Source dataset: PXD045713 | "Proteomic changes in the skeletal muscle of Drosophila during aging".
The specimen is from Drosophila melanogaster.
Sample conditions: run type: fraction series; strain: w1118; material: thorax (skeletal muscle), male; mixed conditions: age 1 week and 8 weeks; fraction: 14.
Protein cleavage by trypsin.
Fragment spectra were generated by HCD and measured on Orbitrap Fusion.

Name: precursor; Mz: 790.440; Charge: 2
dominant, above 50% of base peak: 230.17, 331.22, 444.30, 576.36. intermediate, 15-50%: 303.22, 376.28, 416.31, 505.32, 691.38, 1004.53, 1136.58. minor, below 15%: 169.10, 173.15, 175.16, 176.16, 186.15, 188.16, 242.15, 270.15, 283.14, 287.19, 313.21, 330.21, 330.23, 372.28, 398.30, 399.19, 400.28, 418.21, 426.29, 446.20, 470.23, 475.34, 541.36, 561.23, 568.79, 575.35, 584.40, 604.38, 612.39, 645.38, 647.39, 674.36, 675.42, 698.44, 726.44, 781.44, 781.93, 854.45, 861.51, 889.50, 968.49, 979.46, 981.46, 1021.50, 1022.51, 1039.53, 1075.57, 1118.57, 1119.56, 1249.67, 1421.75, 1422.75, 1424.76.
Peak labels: 169.10 = int(PA) | 230.17 = intact tag | 283.14 = int(PAN) | 303.22 = a1 | 331.22 = b1 | 376.28 = y1 | 416.31 = a2 | 426.29 = b2-H2O | 444.30 = b2 | 446.20 = int(PANY) | 505.32 = y2 | 541.36 = b3 | 561.23 = int(PANYD) | 568.79 = y8++ | 576.36 = y3 | 584.40 = a4 | 612.39 = b4 | 674.36 = y4-NH3 | 691.38 = y4 | 698.44 = a5 | 726.44 = b5 | 781.44 = precursor-H2O++ | 781.93 = precursor-NH3++ | 854.45 = y5 | 861.51 = a6 | 889.50 = b6 | 968.49 = y6 | 1004.53 = b7 | 1022.51 = y7-NH3 | 1039.53 = y7 | 1075.57 = b8 | 1118.57 = y8-H2O | 1119.56 = y8-NH3 | 1136.58 = y8 | 1249.67 = y9
Ranking:
- [TMT6plex]-TIPANYDAEK[TMT6plex] (prob. 99%)
Monoisotopic mass: 1578.8659 Da | Intensity explained: 83% | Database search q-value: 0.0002 | Taxon: Drosophila melanogaster | Stretches of unproven order: none